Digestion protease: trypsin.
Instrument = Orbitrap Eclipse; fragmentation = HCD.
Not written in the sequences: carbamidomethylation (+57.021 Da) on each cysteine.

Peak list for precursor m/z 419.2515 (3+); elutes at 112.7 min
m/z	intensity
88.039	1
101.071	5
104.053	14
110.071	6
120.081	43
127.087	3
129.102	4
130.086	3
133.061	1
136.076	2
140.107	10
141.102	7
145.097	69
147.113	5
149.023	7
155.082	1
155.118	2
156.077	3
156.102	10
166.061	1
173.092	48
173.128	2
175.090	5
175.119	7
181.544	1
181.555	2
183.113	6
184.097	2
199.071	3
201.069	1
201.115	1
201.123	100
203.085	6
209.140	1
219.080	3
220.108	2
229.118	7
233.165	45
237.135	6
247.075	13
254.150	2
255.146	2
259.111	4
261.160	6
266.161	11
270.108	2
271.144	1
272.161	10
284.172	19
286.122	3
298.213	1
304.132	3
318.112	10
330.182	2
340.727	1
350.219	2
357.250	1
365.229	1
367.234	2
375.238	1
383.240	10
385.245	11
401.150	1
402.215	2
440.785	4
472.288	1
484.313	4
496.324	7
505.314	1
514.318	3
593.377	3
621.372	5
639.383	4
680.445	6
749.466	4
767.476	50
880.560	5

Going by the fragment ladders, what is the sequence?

A neutral mass of 1254.733 Da follows from the precursor at m/z 419.2515 with charge 3+.

Reading from the C-terminal end, the y series starts at water plus a proton (19.018):
y1 147.113: +128.095 = K
y2 284.172: +137.059 = H
y3 383.240: +99.068 = V
y4 496.324: +113.084 = L/I
y ion 680.445: +184.121 = possibly A + L/I
y ion 767.476: +87.031 = S
y ion 880.560: +113.084 = L/I
The last y ion falls 375.18 short of MH+, which corresponds to unidentified residues

So far the sequence reads [gap 375.18]LS[gap 184.121]LVHK, with masses in place of the unread parts. Leu and Ile weigh the same, so both are written L.

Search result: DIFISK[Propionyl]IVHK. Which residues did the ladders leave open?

- DIF: calculated 375.179, observed 375.18
- K[Propionyl]: calculated 184.121, observed 184.121
Its calculated mass is 1254.734 Da, and the precursor gives 1254.733.

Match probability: 90%
Peak assignments:
  88.039 a1
  110.071 Imm-H
  120.081 Imm-F
  129.102 y1-H2O
  130.086 y1-NH3
  147.113 y1
  201.123 a2
  209.140 int(VH-CO)
  229.118 b2
  233.165 int(IF-CO)
  237.135 int(VH)
  254.150 int(SK[Propionyl]-H2O)
  261.160 int(IF)
  266.161 y2-H2O
  272.161 int(SK[Propionyl])
  284.172 y2
  298.213 int(K[Propionyl]I)
  340.727 y5++
  350.219 int(IVH)
  365.229 y3-H2O
  367.234 int(ISK[Propionyl]-H2O)
  375.238 y6-H2O++
  383.240 y3
  385.245 int(ISK[Propionyl])
  440.785 y7++
  484.313 int(SK[Propionyl]IV)
  496.324 y4
  505.314 y8-H2O++
  514.318 y8++
  680.445 y5
  749.466 y6-H2O
  767.476 y6
  880.560 y7